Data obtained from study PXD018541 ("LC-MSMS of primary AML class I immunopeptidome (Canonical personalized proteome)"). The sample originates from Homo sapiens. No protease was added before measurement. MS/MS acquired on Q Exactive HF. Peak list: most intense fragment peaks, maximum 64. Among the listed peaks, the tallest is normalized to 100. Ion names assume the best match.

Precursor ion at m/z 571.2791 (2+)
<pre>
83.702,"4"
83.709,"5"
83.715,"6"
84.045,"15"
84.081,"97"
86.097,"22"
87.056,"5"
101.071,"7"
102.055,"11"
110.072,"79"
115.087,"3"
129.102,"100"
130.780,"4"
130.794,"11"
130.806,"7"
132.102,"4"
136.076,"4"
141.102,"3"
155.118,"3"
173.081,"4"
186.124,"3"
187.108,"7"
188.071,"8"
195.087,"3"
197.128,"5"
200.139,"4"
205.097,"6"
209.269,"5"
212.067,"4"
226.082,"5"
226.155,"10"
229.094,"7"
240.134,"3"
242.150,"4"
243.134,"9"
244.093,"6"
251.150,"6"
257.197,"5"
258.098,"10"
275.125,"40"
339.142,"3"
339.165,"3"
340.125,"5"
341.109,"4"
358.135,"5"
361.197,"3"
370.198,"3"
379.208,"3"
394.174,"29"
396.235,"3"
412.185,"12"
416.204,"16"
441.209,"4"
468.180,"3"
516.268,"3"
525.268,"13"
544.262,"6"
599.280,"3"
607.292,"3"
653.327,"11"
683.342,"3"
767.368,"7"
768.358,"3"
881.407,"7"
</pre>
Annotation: immonium E-H2O 84.05, immonium L/I 86.10, immonium N 87.06, immonium Q 101.07, immonium E 102.06, immonium H 110.07, y(1)+ 132.10, y(2)-H2O+ 243.13, b(2)+ 275.13, internal NNE-H2O 340.13, internal NNE 358.14, internal HLQ 379.21, b(3)-H2O+ 394.17, b(3)+ 412.19, b(7)++ 441.21, internal HHLQ 516.27, b(4)+ 525.27, y(5)-H2O+ 599.28, b(5)+ 653.33, b(6)+ 767.37, b(7)+ 881.41
Suggested sequence: HHHLQNNEL 99%
Formula: C48H72N18O15
Cleavages seen: 7 of 8
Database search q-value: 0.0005
Protein match: Interferon-related developmental regulator 2 (IFRD2, Q12894)
Residues: 380-388
Species: Homo sapiens
Observed mass: 1140.544 Da
Residues the ladder does not order: none